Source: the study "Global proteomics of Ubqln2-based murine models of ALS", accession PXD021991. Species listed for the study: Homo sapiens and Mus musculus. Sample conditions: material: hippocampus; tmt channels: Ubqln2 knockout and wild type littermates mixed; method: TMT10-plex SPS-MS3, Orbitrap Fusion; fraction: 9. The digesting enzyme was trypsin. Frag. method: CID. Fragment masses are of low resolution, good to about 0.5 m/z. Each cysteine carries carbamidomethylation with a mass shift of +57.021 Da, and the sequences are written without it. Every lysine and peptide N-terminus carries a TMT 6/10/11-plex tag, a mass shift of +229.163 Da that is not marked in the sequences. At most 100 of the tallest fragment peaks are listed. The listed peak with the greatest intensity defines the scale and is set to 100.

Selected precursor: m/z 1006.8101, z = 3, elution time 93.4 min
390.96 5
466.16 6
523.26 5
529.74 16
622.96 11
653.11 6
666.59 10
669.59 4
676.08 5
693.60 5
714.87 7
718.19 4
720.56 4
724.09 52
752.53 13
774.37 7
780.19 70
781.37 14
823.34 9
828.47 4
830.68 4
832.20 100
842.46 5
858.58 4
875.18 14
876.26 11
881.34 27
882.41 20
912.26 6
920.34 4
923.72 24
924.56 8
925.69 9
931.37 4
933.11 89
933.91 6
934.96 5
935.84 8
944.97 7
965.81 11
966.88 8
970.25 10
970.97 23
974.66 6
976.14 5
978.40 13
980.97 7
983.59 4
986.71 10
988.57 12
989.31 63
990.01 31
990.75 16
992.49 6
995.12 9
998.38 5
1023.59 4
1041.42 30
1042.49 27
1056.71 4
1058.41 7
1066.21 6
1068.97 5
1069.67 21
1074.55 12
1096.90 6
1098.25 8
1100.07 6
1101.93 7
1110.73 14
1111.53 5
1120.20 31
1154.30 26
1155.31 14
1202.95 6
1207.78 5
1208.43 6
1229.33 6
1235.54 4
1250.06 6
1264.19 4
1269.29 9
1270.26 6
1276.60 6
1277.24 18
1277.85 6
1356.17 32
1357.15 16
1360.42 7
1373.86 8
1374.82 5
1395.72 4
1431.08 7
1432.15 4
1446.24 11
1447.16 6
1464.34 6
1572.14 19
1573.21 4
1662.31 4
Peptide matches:
1. VRPYIAEGESDTDSDLCTPCGPPPR, firm
PTMs: only the fixed ones; Elemental formula: C124[13C]4H201N34[15N]O45S2; Neutral mass: 3017.408 Da; Residues whose order the peaks leave open: V1-I5, A6-E7, G8-E9, P19-C20, P22-R25
Identified fragments: {"466.16": "y4", "523.26": "y5", "529.74": "b7^2+", "622.96": "b9^2+", "666.59": "b10^2+", "724.09": "b11^2+", "774.37": "b12^2+", "780.19": "y7", "781.37": "y7 isotope", "823.34": "b13-17^2+ or b13-18^2+", "832.20": "b13^2+", "858.58": "b5", "875.18": "b14^2+", "881.34": "y8", "923.72": "b15-18^2+", "933.11": "b15^2+", "989.31": "b16^2+", "1041.42": "y9 or b7-17", "1058.41": "b7", "1069.67": "b17^2+", "1120.20": "b18^2+", "1154.30": "y10", "1155.31": "y10 isotope", "1269.29": "y11", "1270.26": "y11 isotope", "1277.24": "b21^2+", "1356.17": "y12", "1357.15": "y12 isotope"}